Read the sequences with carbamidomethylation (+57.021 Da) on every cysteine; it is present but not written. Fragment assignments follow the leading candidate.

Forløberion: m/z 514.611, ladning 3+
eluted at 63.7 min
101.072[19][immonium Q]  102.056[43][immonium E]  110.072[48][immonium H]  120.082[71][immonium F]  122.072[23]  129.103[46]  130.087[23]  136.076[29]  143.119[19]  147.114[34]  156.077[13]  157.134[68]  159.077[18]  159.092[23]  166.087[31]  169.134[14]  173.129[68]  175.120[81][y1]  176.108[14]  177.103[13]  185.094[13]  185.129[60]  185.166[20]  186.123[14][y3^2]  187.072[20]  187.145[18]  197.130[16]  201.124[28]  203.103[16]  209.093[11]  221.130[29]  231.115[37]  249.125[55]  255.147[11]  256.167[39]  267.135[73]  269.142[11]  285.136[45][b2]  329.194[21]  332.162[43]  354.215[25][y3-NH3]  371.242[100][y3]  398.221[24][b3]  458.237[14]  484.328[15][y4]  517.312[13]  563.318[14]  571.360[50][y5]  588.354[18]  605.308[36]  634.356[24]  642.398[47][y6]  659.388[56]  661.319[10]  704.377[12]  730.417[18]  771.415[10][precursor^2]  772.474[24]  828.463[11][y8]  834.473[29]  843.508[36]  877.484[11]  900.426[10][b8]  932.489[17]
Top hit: FHLSQTGEASIPVR
Est. probability: 0.99
Calculated mass: 1540.7998 Da | Backbone bonds with an ion: 8 of 13 | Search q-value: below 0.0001 | Observed mass: 1540.811 Da | Residues whose order the peaks leave open: F1-H2, S4-T6, G7-E8, P12-V13

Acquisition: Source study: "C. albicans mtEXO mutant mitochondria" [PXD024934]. The biological source of the sample is Candida albicans. The sample: material: isolated mitochondria; extract: FASP trypsin digest. The enzyme used for digestion was trypsin. Which instrument and fragmentation? LTQ Orbitrap Elite and HCD.